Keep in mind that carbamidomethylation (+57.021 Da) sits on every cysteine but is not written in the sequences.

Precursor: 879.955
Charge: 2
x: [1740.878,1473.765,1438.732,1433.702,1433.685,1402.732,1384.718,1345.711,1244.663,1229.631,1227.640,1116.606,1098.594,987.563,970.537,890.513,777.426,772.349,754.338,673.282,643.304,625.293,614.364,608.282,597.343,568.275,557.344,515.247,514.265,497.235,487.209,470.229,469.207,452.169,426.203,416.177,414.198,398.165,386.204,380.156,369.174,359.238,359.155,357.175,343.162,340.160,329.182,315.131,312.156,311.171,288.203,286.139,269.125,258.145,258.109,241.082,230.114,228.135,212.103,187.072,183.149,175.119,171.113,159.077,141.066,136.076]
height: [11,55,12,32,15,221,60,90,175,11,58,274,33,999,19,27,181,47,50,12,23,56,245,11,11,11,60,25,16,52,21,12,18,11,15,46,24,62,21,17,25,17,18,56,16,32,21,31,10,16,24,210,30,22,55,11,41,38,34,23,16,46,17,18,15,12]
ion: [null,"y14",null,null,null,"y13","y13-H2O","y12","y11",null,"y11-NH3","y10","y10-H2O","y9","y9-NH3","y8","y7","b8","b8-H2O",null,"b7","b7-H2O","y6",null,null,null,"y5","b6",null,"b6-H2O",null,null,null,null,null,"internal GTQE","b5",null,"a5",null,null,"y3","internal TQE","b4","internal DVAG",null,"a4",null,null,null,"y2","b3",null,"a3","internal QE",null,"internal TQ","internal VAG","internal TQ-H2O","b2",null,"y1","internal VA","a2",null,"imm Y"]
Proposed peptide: ADVAGTQEPIYGPTAIR
Estimated probability: 99%
Modifications: none | Molecular formula: C77H123N21O26 | Calculated mass: 1757.8948 Da | Termini: one end was not made by the enzyme | Order not shown by the fragments: A1-D2, P13-T14

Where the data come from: The sample was taken from Verticillium dahliae JR2. The protease here was trypsin. Recorded on Q Exactive HF. Fragment peaks have been charge-reduced to 1+ wherever their charge could be determined.